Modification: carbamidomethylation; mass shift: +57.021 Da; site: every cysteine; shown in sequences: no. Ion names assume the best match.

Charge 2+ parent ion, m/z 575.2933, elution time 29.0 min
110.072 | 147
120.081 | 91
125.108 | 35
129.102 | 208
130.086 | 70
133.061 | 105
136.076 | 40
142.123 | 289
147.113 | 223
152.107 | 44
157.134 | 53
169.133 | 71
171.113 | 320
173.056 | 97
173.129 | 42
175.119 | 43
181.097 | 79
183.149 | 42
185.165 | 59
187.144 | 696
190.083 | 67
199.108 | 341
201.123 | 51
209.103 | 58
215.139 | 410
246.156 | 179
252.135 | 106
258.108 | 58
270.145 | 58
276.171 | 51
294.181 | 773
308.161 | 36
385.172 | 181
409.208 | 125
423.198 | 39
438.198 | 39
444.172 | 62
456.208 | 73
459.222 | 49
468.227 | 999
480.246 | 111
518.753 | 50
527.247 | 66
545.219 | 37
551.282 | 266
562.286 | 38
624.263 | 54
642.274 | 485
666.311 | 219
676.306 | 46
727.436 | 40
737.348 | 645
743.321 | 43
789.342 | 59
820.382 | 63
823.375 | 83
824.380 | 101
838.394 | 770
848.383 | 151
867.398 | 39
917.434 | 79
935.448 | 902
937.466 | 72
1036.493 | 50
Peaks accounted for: {"147.113": "y1", "294.181": "y2", "409.208": "y3", "480.246": "y4", "551.282": "y5", "666.311": "y6", "737.348": "y7", "838.394": "y8", "935.448": "y9", "468.227": "y9 2+", "1036.493": "y10", "518.753": "y10 2+", "215.139": "b2", "129.102": "y1-H2O", "130.086": "y1-NH3", "276.171": "y2-H2O", "820.382": "y8-H2O", "917.434": "y9-H2O", "459.222": "y9-H2O 2+", "187.144": "a2", "171.113": "internal TP-CO", "181.097": "internal TP-H2O", "199.108": "internal TP", "252.135": "internal PTA-H2O", "258.108": "internal ADA", "270.145": "internal PTA", "385.172": "internal PTAD", "456.208": "internal PTADA", "527.247": "internal PTADAA", "120.081": "imm(F)"}
Putative IDs:
1. ITPTADAADFK	0.99
Theoretical neutral mass: 1148.5714 Da
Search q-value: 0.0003
From protein: Probable fatty oxidation protein FadB (fadB, O53872)
Position in protein: 393-403
Observed mass: 1148.572 Da
Order not fixed by the main ion series: none

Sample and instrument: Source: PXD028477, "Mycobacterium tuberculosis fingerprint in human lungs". Species listed for the study: Homo sapiens and Mycobacterium tuberculosis H37Rv. EBC lyophilised; 35 µg protein in 5% SDS, TCEP/chloroacetamide, S-Trap trypsin digestion; nanoLC C18 50 cm, 60 min gradient, Q Exactive HF-X DDA top12 HCD; Mascot search against human and M. tuberculosis H37Rv. Conditions of this sample: material: exhaled breath condensate; extract: total protein, trypsin digest. The protease used was trypsin. These spectra were measured on Q Exactive HF-X.